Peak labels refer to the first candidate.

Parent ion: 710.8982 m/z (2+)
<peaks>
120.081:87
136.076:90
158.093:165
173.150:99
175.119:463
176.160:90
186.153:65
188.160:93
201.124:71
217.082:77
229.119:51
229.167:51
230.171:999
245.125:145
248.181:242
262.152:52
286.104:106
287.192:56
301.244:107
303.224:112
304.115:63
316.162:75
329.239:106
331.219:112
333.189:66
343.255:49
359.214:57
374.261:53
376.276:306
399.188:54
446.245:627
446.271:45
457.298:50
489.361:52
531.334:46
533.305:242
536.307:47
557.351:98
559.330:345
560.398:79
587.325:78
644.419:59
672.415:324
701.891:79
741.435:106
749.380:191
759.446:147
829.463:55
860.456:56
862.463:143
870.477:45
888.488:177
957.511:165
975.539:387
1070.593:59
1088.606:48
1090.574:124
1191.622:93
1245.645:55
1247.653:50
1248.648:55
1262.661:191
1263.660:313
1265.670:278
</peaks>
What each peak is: tag ion at 230.171, b2 at 446.245, y1 at 175.119, b3 at 559.330, b4 at 672.415, y5 at 533.305, y7 at 749.380, b6 at 888.488, b7-H2O at 957.511, y1-NH3 at 158.093, b5 at 759.446, y2-NH3 at 245.125, y8 at 862.463, y10 at 1090.574, b1 at 331.219, a1 at 303.224, b5-H2O at 741.435, internal SES-H2O at 286.104, precursor-H2O 2+ at 701.891, internal SE at 217.082, y3-NH3 at 316.162, internal IS at 201.124, y3 at 333.189, internal SES at 304.115, b8-H2O at 1070.593, a4 at 644.419, y2 at 262.152, internal DL at 229.119, b8 at 1088.606, a3 at 531.334, b6-H2O at 870.477, y4 at 446.271
Candidate: (tmt)-TDLISESLASR - 99%
Modifications: a TMT 6/10/11-plex tag on the N-terminus | Molecular formula: C57[13C]4H106N15[15N]O22 | Monoisotopic mass: 1419.7772 Da | Error: +3.3 ppm | Matched intensity: 61% | Protein match: Laminin subunit alpha-1 (Lama1, P19137) | Location: 1937-1947 | Protein's organism: Mus musculus | Measured neutral mass: 1419.782 Da | Stretches of unproven order: none

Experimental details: Organism(s): Mus musculus. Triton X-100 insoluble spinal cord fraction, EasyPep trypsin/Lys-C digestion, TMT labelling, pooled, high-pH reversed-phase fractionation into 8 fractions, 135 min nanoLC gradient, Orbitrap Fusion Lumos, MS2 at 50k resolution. Sample details: material: spinal cord, Triton X-100 insoluble fraction; extract: 0.5% Triton X-100 insoluble fraction. Cleaved with trypsin. The instrument used was Orbitrap Fusion Lumos.